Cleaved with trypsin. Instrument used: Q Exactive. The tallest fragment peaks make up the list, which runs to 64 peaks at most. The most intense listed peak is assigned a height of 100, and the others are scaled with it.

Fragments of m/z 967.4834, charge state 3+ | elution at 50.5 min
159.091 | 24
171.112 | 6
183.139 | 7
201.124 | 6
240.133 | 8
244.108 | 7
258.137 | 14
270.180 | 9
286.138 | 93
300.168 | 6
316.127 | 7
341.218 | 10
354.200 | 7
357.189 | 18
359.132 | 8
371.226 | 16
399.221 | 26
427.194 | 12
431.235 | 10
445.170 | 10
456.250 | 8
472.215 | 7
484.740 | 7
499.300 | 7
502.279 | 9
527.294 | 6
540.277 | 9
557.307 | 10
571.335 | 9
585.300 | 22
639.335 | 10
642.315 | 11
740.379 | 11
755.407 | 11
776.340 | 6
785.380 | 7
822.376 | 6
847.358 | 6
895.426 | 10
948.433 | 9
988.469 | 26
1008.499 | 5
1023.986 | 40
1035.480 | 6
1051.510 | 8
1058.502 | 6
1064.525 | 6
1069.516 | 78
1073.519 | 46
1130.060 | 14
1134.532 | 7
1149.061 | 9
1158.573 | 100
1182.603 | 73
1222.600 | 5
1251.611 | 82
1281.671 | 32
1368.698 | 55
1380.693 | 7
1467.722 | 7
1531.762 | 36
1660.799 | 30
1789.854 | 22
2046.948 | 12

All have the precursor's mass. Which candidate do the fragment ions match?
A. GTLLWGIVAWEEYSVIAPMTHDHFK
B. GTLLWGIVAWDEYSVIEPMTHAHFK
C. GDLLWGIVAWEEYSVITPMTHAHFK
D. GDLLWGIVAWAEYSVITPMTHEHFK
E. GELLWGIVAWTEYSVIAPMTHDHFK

C: GDLLWGIVAWEEYSVITPMTHAHFK. The b and y ions that match come to 2 for A, 6 for B, 25 for C, 15 for D and 1 for E.

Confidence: confident
Marked peaks:
mz,ion
1158.573,y20(2+)
286.138,b3
1251.611,y21(2+)
1069.516,y9
1182.603,y10
1368.698,y12
1073.519,y18(2+)
1023.986,y17(2+)
1531.762,y13
1281.671,y11
1660.799,y14
988.469,y16(2+)
399.221,b4
159.091,imm(W)
1789.854,y15
585.300,b5
357.189,LWG internal
371.226,a4
1130.060,y19(2+)
2046.948,y17
740.379,y6
642.315,b6
755.407,b7
445.170,WEE internal
639.335,y5
557.307,a5
431.235,y3
341.218,GIVA internal
895.426,y15(2+)
270.180,GIV internal
502.279,y4
1051.510,y9-H2O
484.740,y8(2+)
244.108,WG internal
316.127,WE internal
171.112,GI internal
1064.525,y18-H2O(2+)
300.168,LW internal